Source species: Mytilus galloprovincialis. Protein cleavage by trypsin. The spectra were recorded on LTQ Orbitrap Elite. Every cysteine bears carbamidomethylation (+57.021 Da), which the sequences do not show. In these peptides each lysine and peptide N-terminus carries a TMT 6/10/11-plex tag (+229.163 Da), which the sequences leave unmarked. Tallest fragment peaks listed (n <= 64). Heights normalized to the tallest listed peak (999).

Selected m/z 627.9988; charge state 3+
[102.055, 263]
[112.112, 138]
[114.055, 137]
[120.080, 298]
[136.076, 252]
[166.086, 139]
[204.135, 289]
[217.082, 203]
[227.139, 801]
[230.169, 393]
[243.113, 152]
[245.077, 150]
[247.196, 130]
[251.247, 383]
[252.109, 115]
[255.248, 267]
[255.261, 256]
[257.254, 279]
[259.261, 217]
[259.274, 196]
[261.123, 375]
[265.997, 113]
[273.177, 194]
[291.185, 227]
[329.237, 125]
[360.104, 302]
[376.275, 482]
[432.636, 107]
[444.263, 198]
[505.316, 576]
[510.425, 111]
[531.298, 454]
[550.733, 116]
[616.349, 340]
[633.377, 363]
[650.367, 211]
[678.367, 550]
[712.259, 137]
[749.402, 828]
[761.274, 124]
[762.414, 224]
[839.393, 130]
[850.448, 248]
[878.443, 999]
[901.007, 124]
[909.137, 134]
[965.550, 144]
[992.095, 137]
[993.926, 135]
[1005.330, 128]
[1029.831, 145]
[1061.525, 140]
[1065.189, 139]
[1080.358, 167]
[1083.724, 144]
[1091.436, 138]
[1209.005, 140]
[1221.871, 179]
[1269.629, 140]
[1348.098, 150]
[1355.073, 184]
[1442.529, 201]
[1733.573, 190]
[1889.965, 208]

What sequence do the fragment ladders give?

The precursor at m/z 627.9988, charge 3+, has a neutral mass of 1880.975 Da.

y series, C-terminal end first, starting from the mass of water plus a proton (19.018):
y1 376.275: +357.257 = K(+229.16)
y2 505.316: +129.041 = E
y3 633.377: +128.061 = Q
y4 762.414: +129.037 = E
MH+ exceeds the last y ion by 1119.57, corresponding to a gap of unknown composition

We read the b series from the N-terminus, starting from a proton (1.007):
b1 329.237: +328.230 = V with the terminal +229.16
b2 444.263: +115.026 = D
b3 531.298: +87.035 = S
b4 678.367: +147.069 = F
b5 749.402: +71.035 = A
b6 878.443: +129.041 = E

Between the cleavages of b 878.443 and y 762.414, by the precursor mass: 242.13 = a gap that could be E + L/I

Combined: VDSFAE[242.13 Da]EQEK. These steps give only the mass of each gap.

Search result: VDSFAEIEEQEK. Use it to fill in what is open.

- IE: calculated 242.127, observed 242.13
The whole peptide comes to 1880.977 Da, against 1880.975 measured.

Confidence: 0.99
Ion assignments: [(878.443, "b(6)"), (749.402, "b(5)"), (505.316, "y(2)"), (678.367, "b(4)"), (376.275, "y(1)"), (531.298, "b(3)"), (230.169, "tag ion"), (633.377, "y(3)"), (616.349, "y(3)-NH3"), (120.080, "imm(F)"), (102.055, "imm(E)"), (850.448, "a(6)"), (762.414, "y(4)"), (650.367, "a(4)"), (444.263, "b(2)"), (329.237, "b(1)")]